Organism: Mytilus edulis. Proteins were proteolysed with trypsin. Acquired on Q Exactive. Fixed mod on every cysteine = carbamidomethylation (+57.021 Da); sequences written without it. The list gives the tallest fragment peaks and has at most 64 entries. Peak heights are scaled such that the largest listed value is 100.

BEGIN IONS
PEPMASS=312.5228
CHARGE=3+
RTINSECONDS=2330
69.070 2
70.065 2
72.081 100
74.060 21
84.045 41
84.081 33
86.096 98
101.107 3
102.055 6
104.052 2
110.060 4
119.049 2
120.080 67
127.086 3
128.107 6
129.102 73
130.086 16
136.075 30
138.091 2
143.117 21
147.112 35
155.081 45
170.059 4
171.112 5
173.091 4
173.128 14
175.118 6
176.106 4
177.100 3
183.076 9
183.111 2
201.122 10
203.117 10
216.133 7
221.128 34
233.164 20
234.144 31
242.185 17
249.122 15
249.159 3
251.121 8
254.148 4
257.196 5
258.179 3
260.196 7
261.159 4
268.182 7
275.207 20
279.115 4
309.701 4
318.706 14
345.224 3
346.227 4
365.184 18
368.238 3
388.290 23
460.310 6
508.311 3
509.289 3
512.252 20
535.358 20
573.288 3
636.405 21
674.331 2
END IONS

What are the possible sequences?
EAVTFLKK [99%]

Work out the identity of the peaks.
72.081 = V immonium | 74.060 = y1^2 | 84.045 = E-H2O immonium | 84.081 = K-NH3 immonium | 86.096 = L/I immonium | 101.107 = K immonium | 102.055 = a1 | 120.080 = F immonium | 129.102 = y1-H2O | 130.086 = y1-NH3 | 143.117 = internal AV-CO | 147.112 = y1 | 171.112 = internal AV | 173.091 = a2 | 173.128 = internal VT-CO | 183.076 = b2-H2O | 183.111 = internal VT-H2O | 201.122 = internal VT | 221.128 = internal TF-CO | 233.164 = internal FL-CO | 242.185 = internal LK | 249.122 = internal TF | 257.196 = y2-H2O | 258.179 = y2-NH3 | 261.159 = internal FL | 268.182 = y4^2 | 275.207 = y2 | 309.701 = y5-H2O^2 | 318.706 = y5^2 | 368.238 = y6^2 | 388.290 = y3 | 535.358 = y4 | 636.405 = y5

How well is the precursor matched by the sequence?
Referenced to the computed m/z of 312.5235, the error is -2.3 ppm.

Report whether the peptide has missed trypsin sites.
n = 1; after K7.

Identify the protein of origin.
Dihydrolipoyllysine-residue succinyltransferase component of 2-oxoglutarate dehydrogenase complex, mitochondrial (MEDL_41700, A0A8S3TBG8), residues 446 to 453.